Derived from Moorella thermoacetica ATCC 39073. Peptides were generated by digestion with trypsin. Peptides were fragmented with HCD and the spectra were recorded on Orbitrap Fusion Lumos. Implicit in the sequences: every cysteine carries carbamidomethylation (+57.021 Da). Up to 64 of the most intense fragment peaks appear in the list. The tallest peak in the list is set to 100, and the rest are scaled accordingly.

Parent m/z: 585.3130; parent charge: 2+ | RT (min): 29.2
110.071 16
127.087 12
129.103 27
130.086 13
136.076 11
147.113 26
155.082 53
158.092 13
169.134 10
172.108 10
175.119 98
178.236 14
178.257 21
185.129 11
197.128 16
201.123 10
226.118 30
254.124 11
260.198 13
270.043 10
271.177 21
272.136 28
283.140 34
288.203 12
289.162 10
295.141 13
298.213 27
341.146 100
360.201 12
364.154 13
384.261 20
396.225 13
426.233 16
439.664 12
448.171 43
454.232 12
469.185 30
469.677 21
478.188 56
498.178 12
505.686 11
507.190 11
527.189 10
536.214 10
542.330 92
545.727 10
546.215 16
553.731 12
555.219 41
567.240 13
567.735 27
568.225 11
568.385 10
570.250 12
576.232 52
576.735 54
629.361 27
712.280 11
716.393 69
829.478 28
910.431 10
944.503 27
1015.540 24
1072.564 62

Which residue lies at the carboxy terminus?
Lysine, written K.

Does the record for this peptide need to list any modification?
Negative.

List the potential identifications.
PGADISSPGQLK (prob. 0.99)

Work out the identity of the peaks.
147.113 y(1), 260.198 y(2), 542.330 y(5), 629.361 y(6), 716.393 y(7), 829.478 y(8), 944.503 y(9), 1015.540 y(10), 1072.564 y(11), 155.082 b(2), 226.118 b(3), 341.146 b(4), 454.232 b(5), 910.431 b(10), 129.103 y(1)-H2O, 130.086 y(1)-NH3, 127.087 a(2), 426.233 a(5), 283.140 internal PGQ, 396.225 internal PGQL

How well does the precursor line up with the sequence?
The theoretical value, m/z 585.3117, yields a relative error of +2.3 ppm.

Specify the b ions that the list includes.
b2, b3, b4, b5 and b10.

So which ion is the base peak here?
m/z 341.146, ion b(4), the first 4 residues (PGAD), charge 1+.

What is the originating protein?
NLPA lipoprotein (Moth_0097, Q2RMA3), residues 127 to 138 (shared; other genes: 1).